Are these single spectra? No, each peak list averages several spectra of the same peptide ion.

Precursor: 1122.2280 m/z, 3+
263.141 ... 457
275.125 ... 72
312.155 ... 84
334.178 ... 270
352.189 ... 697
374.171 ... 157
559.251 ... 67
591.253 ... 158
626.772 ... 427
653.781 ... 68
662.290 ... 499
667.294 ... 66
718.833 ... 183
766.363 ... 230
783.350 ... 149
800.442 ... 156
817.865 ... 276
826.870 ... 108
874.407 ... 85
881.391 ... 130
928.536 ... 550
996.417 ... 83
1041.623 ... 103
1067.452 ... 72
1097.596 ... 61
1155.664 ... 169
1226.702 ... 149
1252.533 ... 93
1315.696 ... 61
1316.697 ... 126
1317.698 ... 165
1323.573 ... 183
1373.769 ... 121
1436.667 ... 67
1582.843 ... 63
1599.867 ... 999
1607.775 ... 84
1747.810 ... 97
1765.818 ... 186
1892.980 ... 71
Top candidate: HHQTYVN(+0.98)N(+0.98)ANAALESLPEFANLPVEELITK
Assignment confidence: 0.95
Mods: deamidation on N7 and deamidation on N8
Elemental formula: C150H230N38O50
Theoretical neutral mass: 3363.6623 Da
From protein: Superoxide dismutase [Mn] (sodA, P00448)
Residues: 31-60
Organism: Escherichia coli
Explained peaks:
928.536 y8
1041.623 y9 +L
1155.664 y10 +N
1226.702 y11 +A
1373.769 y12 +F
1599.867 y14 +PE
800.442 y14^2+
275.125 b2 +HH
667.294 b5 +QTY
766.363 b6 +V
881.391 b7 +N(+0.98)
996.417 b8 +N(+0.98)
1067.452 b9 +A
591.253 b10^2+ +N
1252.533 b11 +A
626.772 b11^2+
1323.573 b12 +A
662.290 b12^2+
1436.667 b13 +L
718.833 b13^2+
783.350 b14^2+ +E
826.870 b15^2+ +S
1765.818 b16 +L
1582.843 y14-17
653.781 b12-17^2+
817.865 b15-18^2+
1747.810 b16-18
874.407 b16-18^2+
263.141 internal YV
374.171 internal PEF
559.251 internal PEFAN

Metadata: The biological material was derived from Escherichia coli. Fragmentation by HCD.